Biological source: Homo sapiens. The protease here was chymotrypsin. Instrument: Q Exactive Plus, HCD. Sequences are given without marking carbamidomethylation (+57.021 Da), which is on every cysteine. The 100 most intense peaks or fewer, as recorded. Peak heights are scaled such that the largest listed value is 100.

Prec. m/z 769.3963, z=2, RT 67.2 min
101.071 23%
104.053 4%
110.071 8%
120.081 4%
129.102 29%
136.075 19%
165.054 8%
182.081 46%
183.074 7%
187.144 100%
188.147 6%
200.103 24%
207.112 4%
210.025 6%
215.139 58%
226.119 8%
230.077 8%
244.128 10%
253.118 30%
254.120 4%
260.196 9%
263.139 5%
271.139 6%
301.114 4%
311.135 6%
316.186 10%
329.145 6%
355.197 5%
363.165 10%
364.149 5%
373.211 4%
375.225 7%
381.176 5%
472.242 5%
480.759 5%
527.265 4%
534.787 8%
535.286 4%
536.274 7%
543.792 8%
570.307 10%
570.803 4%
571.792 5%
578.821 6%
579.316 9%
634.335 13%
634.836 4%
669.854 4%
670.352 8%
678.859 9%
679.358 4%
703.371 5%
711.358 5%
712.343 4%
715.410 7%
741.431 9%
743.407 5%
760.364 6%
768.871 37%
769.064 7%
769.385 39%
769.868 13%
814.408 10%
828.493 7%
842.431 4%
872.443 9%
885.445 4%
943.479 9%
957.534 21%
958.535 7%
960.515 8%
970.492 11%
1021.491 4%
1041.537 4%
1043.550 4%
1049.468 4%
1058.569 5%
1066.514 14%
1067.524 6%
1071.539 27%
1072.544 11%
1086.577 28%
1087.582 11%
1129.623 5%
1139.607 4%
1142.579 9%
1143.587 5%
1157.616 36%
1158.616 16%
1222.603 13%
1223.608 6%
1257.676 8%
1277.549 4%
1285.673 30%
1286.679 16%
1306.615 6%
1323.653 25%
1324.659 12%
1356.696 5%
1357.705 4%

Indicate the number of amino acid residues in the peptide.
Residue count: 14.

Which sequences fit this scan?
TLTGVSRLEEAQAY
Reliability: 0.99

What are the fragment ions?
mz,ion
182.08,y1
253.12,y2
381.18,y3
1066.51,y9
1222.60,y11
1323.65,y12
215.14,b2
316.19,b3
373.21,b4
715.41,b7
828.49,b8
957.53,b9
1086.58,b10
543.79,b10++
1157.62,b11
579.32,b11++
1285.67,b12
678.86,b13++
363.17,y3-H2O
364.15,y3-NH3
1306.62,y12-NH3
355.20,b4-H2O
534.79,b10-H2O++
1139.61,b11-H2O
570.31,b11-H2O++
634.34,b12-H2O++
669.85,b13-H2O++
187.14,a2
1129.62,a11
1257.68,a12
200.10,int(AQ)
226.12,int(GVS-H2O)
244.13,int(GVS)
271.14,int(AQA)
311.14,int(EAQ-H2O)
329.15,int(EAQ)
101.07,Imm-Q
136.08,Imm-Y
188.15,a2 isotope
254.12,y2 isotope
535.29,b10-H2O++ isotope
634.84,b12-H2O++ isotope
679.36,b13++ isotope
958.54,b9 isotope
1067.52,y9 isotope
1087.58,b10 isotope
1158.62,b11 isotope
1223.61,y11 isotope
1286.68,b12 isotope
1324.66,y12 isotope

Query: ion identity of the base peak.
The ion observed at m/z 187.144 is a2. It represents the first 2 residues (TL), charge 1+, minus CO.

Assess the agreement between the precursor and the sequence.
Taking 769.3965 as the calculated m/z, the error equals -0.2 ppm.